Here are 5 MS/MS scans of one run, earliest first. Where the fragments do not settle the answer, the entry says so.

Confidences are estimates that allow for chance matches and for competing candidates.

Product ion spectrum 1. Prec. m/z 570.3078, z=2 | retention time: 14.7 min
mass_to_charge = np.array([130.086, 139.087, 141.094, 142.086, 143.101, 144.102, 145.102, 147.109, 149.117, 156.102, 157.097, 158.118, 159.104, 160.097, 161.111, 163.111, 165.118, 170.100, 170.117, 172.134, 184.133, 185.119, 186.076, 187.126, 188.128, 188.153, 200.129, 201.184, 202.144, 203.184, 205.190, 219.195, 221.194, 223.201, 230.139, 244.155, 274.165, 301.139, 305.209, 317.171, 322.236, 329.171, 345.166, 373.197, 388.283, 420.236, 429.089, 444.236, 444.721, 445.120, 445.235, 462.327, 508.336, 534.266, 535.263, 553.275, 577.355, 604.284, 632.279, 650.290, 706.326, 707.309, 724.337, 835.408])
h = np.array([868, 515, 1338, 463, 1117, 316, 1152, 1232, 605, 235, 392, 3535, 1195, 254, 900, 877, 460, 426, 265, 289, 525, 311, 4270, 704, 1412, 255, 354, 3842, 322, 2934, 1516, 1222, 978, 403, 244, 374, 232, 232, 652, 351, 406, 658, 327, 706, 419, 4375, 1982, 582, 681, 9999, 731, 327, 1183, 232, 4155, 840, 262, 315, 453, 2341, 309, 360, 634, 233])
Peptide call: not identified
Neutral mass: 1138.601 Da

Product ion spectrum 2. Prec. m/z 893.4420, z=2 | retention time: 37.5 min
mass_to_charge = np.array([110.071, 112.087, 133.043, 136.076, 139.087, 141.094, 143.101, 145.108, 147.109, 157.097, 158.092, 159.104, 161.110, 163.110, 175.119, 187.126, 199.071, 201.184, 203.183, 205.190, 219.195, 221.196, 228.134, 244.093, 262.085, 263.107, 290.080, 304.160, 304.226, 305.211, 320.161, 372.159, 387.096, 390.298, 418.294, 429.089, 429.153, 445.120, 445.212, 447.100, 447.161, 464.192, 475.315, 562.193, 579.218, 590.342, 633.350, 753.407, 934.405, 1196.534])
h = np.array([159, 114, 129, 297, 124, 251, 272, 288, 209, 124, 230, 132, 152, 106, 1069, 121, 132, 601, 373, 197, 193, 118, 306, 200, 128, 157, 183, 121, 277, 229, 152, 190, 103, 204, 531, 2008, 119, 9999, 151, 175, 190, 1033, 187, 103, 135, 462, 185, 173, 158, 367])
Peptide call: unassigned
Neutral mass: 1784.869 Da

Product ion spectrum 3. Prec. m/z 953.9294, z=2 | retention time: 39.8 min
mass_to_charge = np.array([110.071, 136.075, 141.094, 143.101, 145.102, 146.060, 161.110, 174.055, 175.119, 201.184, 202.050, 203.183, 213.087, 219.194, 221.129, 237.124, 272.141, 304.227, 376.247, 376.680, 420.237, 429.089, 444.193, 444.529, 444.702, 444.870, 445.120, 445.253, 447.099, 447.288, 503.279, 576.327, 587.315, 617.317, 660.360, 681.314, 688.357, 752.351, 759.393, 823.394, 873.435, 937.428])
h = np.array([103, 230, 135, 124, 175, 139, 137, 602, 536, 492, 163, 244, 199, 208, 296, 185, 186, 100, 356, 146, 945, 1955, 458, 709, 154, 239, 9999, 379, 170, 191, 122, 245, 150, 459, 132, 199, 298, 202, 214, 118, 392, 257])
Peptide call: [Acetyl]-MTVGRTAGGPEC[Carbamidomethyl]AEWSR (prob. 90%)
Modified residues: acetylation on the N-terminus and carbamidomethylation on C12; Chemical formula: C78H123N25O27S2; Calculated monoisotopic mass: 1905.8462 Da; Precursor mass error: -1.0 ppm; Cleavages seen: 8 of 16; Neutral mass: 1905.844 Da
Peaks accounted for: 146.06 (a1+), 174.06 (b1+), 175.12 (y1+), 587.32 (b5+), 660.36 (a6+), 688.36 (b6+), 759.39 (b7+), 823.39 (b15++), 873.44 (b9+), 937.43 (y7+)

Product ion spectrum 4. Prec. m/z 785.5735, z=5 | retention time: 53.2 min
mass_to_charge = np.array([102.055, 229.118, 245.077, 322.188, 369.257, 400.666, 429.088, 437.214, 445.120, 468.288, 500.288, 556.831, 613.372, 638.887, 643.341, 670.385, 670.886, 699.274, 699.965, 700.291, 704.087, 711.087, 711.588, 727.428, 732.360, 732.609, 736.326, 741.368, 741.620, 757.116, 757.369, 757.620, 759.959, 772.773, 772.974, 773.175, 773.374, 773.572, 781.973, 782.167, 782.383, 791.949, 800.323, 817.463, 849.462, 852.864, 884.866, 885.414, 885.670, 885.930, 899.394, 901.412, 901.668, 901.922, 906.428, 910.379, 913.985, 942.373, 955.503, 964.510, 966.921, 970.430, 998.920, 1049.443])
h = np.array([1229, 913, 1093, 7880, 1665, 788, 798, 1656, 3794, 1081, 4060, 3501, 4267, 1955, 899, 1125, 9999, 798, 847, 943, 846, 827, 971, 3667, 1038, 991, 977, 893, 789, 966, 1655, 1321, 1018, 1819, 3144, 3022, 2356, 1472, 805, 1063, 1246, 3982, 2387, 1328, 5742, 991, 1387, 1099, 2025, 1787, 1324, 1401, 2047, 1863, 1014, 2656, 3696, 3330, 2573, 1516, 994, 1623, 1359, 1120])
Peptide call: not identified
Neutral mass: 3922.831 Da

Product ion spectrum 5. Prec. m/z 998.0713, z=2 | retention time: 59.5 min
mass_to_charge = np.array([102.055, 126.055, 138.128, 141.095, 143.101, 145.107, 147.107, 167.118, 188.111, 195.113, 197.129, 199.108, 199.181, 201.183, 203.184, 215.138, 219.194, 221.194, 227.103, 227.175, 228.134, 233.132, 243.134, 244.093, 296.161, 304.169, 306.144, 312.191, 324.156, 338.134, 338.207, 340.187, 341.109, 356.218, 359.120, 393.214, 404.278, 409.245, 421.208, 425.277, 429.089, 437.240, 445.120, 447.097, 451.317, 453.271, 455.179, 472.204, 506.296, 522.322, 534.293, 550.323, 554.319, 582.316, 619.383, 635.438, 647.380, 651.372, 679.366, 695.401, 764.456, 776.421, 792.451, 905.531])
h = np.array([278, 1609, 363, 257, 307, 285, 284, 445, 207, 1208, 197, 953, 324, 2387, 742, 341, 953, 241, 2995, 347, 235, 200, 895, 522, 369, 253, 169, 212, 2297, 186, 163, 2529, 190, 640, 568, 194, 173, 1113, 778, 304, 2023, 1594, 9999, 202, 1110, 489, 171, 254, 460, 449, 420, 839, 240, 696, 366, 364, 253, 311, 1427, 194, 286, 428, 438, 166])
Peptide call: unknown
Neutral mass: 1994.128 Da

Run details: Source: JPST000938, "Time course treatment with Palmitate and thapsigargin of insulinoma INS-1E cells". The sample is from Rattus rattus. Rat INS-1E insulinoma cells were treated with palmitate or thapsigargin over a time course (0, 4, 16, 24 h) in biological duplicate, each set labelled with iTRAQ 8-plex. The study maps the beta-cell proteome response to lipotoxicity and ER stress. Conditions of this sample: material: INS-1E insulinoma cells; strain: INS-1E. Protease for the digest: trypsin. Run on LTQ Orbitrap Velos, fragmented with HCD.